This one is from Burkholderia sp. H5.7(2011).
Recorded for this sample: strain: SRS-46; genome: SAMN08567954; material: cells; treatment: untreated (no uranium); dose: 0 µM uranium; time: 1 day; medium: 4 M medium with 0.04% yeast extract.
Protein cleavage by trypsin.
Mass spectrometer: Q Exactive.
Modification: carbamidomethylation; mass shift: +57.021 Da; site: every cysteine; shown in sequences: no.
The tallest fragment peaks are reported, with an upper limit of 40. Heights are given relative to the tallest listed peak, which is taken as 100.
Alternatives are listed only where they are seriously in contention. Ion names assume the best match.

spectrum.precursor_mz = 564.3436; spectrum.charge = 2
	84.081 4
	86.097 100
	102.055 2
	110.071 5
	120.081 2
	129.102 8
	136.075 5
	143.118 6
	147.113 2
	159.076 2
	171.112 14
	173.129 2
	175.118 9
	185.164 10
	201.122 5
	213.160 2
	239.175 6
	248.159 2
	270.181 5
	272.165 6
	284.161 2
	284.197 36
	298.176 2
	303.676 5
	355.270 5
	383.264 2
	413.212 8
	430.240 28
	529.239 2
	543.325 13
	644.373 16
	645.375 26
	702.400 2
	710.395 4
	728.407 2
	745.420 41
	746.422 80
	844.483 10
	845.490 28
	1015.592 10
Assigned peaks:
* 175.118 = y1
* 430.240 = y4
* 543.325 = y5
* 272.165 = y5++
* 644.373 = y6
* 745.420 = y7
* 844.483 = y8
* 171.112 = b2
* 284.197 = b3
* 383.264 = b4
* 413.212 = y4-NH3
* 143.118 = a2
* 355.270 = a4
* 159.076 = internal-SA
* 173.129 = internal-VT-CO
* 185.164 = internal-LV-CO
* 201.122 = internal-VT
* 213.160 = internal-LV
* 270.181 = internal-GLV
* 298.176 = internal-LPS
* 86.097 = L/I immonium
Candidates:
1) LGLVTTLPSAR - confident
Calculated monoisotopic mass: 1126.6710 Da
Mass error: +1.5 ppm
Explained intensity: 62%
Backbone bonds with an ion: 7 of 10
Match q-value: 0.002